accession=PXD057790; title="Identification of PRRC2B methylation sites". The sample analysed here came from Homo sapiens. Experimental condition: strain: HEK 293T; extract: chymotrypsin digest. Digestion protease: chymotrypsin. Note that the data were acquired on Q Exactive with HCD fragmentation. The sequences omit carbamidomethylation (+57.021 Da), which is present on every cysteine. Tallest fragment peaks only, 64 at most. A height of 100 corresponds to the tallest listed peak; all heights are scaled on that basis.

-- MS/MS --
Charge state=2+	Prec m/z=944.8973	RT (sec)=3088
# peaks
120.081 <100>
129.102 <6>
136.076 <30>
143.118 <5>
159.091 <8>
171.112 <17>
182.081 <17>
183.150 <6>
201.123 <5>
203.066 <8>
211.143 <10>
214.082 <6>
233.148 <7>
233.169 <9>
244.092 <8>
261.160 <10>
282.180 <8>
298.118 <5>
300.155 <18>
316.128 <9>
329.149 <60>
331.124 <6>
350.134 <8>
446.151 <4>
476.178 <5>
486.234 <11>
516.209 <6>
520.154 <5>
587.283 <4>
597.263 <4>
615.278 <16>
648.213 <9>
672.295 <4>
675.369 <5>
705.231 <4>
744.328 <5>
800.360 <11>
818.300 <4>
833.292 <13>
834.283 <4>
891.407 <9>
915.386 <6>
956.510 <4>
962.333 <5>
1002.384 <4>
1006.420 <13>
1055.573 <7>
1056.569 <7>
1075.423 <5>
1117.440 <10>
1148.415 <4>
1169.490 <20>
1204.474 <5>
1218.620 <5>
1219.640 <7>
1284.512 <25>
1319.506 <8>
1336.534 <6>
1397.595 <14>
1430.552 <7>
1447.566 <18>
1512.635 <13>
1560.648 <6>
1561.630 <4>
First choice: VAEWEGQDSDSDQLFY
Reliability: almost certain
Modifications: none | Formula: C83H113N19O32 | Backbone bonds with an ion: 13 of 15 | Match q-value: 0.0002 | Protein: Procollagen-lysine,2-oxoglutarate 5-dioxygenase 1 (PLOD1, Q02809) | Position in protein: 168-183 | Taxon: Homo sapiens
Annotation:
ion	m/z
imm F	120.081
imm Y	136.076
a2	143.118
imm W	159.091
b2	171.112
y1	182.081
internal DS	203.066
internal QD	244.092
internal LF	261.160
internal EW-H2O	298.118
b3	300.155
internal EW	316.128
y2	329.149
internal QDS	331.124
internal QDSD	446.151
b4	486.234
internal AEWE	516.209
a5	587.283
b5-H2O	597.263
b5	615.278
b6	672.295
b7	800.360
b8	915.386
b10	1117.440
b11	1204.474
b12	1319.506
b13-NH3	1430.552
b13	1447.566
b14	1560.648